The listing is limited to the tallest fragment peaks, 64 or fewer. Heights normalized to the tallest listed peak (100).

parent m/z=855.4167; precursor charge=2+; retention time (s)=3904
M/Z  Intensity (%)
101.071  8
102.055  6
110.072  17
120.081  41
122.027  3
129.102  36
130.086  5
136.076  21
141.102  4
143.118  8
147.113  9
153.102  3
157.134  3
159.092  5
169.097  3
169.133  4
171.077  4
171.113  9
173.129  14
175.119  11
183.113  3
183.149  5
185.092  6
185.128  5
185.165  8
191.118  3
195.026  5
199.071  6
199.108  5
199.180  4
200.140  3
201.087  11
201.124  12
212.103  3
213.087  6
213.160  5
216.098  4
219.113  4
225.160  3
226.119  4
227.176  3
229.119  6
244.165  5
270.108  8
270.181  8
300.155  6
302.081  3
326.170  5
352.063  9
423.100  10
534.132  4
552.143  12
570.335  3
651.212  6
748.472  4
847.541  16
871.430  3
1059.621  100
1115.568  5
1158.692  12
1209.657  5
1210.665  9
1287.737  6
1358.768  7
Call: C(cys)EAEVPDVSFLLLR [0.85]; something else [0.15]
Elemental formula: C74H120N18O24S2 | Calculated monoisotopic mass: 1708.8164 Da | Precursor error: +1.4 ppm | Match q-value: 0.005 | Residues the ladder does not order: C1-E2, P6-D7, S9-L13
What each peak is:
- 102.055: immonium E
- 120.081: immonium F
- 175.119: y(1)
- 185.092: int. PD-CO
- 195.026: a(1)
- 199.180: int. LL-CO
- 201.087: int. EA
- 201.124: int. EV-CO
- 213.087: int. PD
- 227.176: int. LL
- 229.119: int. EV
- 300.155: int. AEV
- 326.170: int. EVP
- 352.063: b(2)
- 423.100: b(3)
- 534.132: b(4)-H2O
- 552.143: b(4)
- 651.212: b(5)
- 748.472: y(6)
- 847.541: y(7)
- 1059.621: y(9)
- 1158.692: y(10)
- 1287.737: y(11)
- 1358.768: y(12)

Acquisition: Digested with trypsin. Instrument for these spectra: Q Exactive HF-X.